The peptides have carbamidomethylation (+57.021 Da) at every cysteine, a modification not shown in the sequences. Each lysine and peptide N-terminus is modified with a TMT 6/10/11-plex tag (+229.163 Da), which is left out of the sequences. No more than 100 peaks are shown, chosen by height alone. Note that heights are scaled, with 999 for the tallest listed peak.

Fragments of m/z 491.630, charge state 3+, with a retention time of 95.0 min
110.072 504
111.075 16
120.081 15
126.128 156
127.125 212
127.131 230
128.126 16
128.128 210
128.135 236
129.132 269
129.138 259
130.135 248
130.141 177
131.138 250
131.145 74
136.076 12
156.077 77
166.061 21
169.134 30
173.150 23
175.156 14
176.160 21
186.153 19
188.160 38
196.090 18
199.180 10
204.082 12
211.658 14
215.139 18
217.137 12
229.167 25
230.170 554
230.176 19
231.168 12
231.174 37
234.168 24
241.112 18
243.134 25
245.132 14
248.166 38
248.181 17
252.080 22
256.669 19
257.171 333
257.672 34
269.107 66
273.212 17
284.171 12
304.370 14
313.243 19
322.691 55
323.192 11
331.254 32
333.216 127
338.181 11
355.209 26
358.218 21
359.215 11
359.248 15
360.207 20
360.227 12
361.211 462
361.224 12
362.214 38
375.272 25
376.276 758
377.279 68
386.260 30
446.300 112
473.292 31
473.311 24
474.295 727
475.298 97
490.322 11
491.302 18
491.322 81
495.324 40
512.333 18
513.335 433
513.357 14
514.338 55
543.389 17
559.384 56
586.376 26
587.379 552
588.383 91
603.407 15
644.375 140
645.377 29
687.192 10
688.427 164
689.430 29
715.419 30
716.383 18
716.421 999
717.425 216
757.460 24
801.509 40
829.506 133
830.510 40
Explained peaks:
376.28  y1
513.34  y2
257.17  y2^2
644.38  y3
322.69  y3^2
757.46  y4
361.21  b1
474.30  b2
587.38  b3
716.42  b4
829.51  b5
359.25  y1-NH3
495.32  y2-H2O
333.22  a1
446.30  a2
559.38  a3
688.43  a4
801.51  a5
215.14  int. LE-CO
217.14  int. IM-CO
241.11  int. MH-CO
243.13  int. LE
245.13  int. IM
269.11  int. MH
110.07  imm(H)
230.17  whole tag
126.13  tag reporter
127.13  tag reporter
127.13  tag reporter
128.13  tag reporter
128.13  tag reporter
128.14  tag reporter
129.13  tag reporter
129.14  tag reporter
130.14  tag reporter
130.14  tag reporter
131.14  tag reporter
131.15  tag reporter
111.08  imm(H) 13C
231.17  whole tag 13C
257.67  y2^2 13C
323.19  y3^2 13C
362.21  b1 13C
377.28  y1 13C
475.30  b2 13C
514.34  y2 13C
588.38  b3 13C
645.38  y3 13C
689.43  a4 13C
717.43  b4 13C
830.51  b5 13C
Sequences that fit:
  MILEIMHK	0.99
Formula: C61[13C]8H119N13[15N]2O15S2
Organism: Homo sapiens
Neutral mass: 1471.868 Da
Order taken from the database: none

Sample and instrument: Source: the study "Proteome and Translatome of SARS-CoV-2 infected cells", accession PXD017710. Source species: Homo sapiens. Experimental condition: run type: fraction series; material: cells; fraction: 7. Proteins were subjected to digestion with trypsin. Measured on Q Exactive HF (HCD).